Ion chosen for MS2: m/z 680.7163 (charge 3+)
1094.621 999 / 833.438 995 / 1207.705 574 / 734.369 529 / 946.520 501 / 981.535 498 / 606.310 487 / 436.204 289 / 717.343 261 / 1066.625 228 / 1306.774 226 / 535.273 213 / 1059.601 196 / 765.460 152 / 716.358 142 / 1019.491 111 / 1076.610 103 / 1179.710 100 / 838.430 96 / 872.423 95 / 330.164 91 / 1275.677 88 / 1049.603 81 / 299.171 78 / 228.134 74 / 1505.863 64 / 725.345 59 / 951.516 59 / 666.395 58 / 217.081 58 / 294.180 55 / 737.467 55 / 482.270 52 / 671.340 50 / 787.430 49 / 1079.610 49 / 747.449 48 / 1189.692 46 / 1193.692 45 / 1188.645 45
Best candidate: KKPAGPSVSELIVQAVSS[Formyl]SK (long shot, 30%); else KKPAGPSVSELIVQAVS[Formyl]SSK (long shot, 30%); else KKPAGPSVSELIVQAVSSS[Formyl]K (long shot, 30%)
The peaks do not settle the modification site.
Source protein: Histone H1.1 (H1-1, P43275)
Fragment ions for the first candidate: 1094.621 (b11) | 833.438 (y8) | 1207.705 (b12) | 734.369 (y7) | 946.520 (y9) | 981.535 (b10) | 606.310 (y6) | 436.204 (y4) | 717.343 (y7-NH3) | 1066.625 (a11) | 1306.774 (b13) | 535.273 (y5) | 1059.601 (y10) | 765.460 (b8) | 716.358 (y7-H2O) | 1076.610 (b11-H2O) | 1179.710 (a12) | 330.164 (SEL internal) | 1275.677 (y12) | 299.171 (VQA internal) | 228.134 (VQ internal) | 1505.863 (b15) | 666.395 (b7) | 217.081 (SE internal) | 737.467 (a8) | 482.270 (b10-H2O++) | 747.449 (b8-H2O) | 1189.692 (b12-H2O) | 1188.645 (y11)

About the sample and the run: Source species: Mus musculus. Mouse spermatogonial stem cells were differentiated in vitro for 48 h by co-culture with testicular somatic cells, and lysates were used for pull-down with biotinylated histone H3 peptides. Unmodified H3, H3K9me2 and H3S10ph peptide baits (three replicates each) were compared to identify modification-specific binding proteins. Sample details: strain: EGFP-SSC cell line; material: spermatogonial stem cell lysate; treatment: H3K9me2 peptide bait; time: 48 h differentiation co-culture; extract: biotin-streptavidin peptide pull-down, on-bead digest. Digest: trypsin. Instrument used: Orbitrap Fusion Lumos. The software merged each recognised isotope cluster into one peak at charge 1.